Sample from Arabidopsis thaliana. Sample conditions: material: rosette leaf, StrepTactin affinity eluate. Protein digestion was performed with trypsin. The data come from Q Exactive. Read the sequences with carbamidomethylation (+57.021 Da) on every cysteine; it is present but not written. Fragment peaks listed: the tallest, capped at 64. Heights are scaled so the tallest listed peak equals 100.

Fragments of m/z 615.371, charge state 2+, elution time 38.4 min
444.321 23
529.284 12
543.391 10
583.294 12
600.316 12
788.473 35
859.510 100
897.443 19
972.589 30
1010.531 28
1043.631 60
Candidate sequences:
- SVAIANMVLALK - 0.99
PTMs: none
Intensity explained: 76%
Backbone bonds with an ion: 6 of 11
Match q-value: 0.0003
Residues whose order the peaks leave open: S1-V2, N6-M7, L9-K12
What each peak is:
859.510  y8
1043.631  y10
788.473  y7
972.589  y9
444.321  y4
543.391  y5